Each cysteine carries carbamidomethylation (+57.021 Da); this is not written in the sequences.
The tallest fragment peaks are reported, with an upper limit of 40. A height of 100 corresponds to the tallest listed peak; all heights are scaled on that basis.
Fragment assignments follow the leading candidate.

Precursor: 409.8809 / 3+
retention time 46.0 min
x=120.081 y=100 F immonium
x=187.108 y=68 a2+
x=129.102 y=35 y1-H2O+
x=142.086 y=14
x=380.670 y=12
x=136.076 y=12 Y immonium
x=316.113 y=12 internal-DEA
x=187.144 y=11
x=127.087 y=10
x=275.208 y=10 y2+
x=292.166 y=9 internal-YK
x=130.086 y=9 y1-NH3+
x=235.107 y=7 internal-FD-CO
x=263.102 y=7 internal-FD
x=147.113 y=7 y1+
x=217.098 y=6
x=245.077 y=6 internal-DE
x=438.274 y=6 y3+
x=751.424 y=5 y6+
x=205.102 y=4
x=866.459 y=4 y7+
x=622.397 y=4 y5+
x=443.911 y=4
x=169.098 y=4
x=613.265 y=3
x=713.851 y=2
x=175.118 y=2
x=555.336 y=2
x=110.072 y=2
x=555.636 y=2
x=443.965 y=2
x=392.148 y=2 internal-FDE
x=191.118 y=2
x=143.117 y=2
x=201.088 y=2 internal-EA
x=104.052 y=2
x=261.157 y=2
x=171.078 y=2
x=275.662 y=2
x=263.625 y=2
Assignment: DVFDEALYKK
Assignment confidence: secure
Molecular formula: C57H86N12O18
Calculated mass: 1226.6183 Da
Measured neutral mass: 1226.621 Da

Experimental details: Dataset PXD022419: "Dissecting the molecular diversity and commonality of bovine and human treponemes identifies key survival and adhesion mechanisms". Cleaved with trypsin. Instrument: Q Exactive.